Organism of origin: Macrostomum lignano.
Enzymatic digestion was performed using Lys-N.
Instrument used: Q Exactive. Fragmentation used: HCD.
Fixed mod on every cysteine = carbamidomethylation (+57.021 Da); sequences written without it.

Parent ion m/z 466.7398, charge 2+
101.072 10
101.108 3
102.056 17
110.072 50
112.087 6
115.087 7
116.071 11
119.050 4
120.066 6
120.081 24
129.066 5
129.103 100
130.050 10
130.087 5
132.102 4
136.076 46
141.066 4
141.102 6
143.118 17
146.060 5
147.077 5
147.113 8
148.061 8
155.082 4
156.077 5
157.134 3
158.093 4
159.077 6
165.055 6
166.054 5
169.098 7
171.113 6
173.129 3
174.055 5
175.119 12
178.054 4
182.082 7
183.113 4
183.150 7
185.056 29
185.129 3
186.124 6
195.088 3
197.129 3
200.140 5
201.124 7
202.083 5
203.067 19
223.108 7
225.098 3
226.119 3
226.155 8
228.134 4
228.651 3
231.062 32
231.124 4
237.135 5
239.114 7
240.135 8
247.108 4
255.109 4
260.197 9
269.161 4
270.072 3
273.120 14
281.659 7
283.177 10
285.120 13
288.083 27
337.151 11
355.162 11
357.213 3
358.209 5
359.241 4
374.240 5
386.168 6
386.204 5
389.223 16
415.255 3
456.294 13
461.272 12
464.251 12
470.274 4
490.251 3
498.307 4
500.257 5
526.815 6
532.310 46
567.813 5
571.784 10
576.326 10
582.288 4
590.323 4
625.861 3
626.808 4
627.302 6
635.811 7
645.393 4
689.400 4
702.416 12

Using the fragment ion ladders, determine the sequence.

Precursor record: m/z 466.7398 | charge 2+ | neutral mass 931.465 Da.

y ladder as read from the C-terminus, with water plus a proton (19.018) as the base:
y1 147.113: +128.095 = K
y2 260.197: +113.084 = L/I
y3 374.240: +114.043 = N
y4 461.272: +87.032 = S
y5 532.310: +71.038 = A
y6 645.393: +113.083 = L/I
y7 702.416: +57.023 = G
Step from the last y ion to MH+: 230.06 = maybe D + D

b ladder from the N-terminus, baseline proton = 1.007:
b2 231.062: +230.055 = maybe D + D
b3 288.083: +57.021 = G

Partial sequence: [230.055 Da]GLASNLK. L is written for L/I.

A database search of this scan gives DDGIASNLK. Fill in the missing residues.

230.055 Da is DD, whose residues add up to 230.054.
The peptide's calculated mass is 931.461 Da.

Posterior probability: 99%
Fragment matches:
- imm(K), 101.11
- y1-H2O, 129.10
- y1-NH3, 130.09
- y1, 147.11
- a2, 203.07
- b2, 231.06
- y2, 260.20
- b3-H2O, 270.07
- b3, 288.08
- y3-NH3, 357.21
- y3, 374.24
- y4, 461.27
- y5, 532.31
- y6, 645.39
- y7, 702.42